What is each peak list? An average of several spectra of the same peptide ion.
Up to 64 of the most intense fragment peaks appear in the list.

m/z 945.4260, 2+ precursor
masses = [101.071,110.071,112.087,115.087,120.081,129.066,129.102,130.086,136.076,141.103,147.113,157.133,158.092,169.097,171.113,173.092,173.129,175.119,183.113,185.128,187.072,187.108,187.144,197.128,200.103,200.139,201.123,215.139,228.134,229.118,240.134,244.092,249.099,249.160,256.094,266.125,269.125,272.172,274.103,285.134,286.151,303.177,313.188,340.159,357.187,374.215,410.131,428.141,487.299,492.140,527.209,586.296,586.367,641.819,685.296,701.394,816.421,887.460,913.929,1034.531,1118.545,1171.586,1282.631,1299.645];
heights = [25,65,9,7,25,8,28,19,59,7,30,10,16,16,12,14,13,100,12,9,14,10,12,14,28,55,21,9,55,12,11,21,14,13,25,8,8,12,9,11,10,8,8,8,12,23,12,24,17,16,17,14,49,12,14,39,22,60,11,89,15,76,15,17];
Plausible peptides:
1. GDM[Oxidation]GDVQHFADDVIAQR: 99%
Molecular formula: C78H120N24O29S
Monoisotopic mass: 1888.8374 Da
Cleavages seen: 12 of 16
From protein: Nickel-responsive regulator (nikR, P0A6Z6)
Protein positions: 103-119
Stretches of unproven order: G1-D5
Explained peaks:
175.119  y1 +R
303.177  y2 +Q
374.215  y3 +A
487.299  y4 +I
586.367  y5 +V
701.394  y6 +D
816.421  y7 +D
887.460  y8 +A
1034.531  y9 +F
1171.586  y10 +H
586.296  y10++
1299.645  y11 +Q
492.140  b5
158.092  y1-NH3
286.151  y2-NH3
357.187  y3-NH3
641.819  y11-NH3++
256.094  b3-CH4SO
428.141  b5-CH4SO
527.209  b6-CH4SO
157.133  internal-IA-CO
185.128  internal-IA
187.072  internal-AD
200.103  internal-AQ
200.139  internal-VQ-CO
228.134  internal-VQ
266.125  internal-QH
285.134  internal-HF
313.188  internal-IAQ
101.071  imm(Q)
110.071  imm(H)
112.087  imm(R-NH3)
120.081  imm(F)

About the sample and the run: The origin of the sample is Escherichia coli. Fragmentation was done with HCD.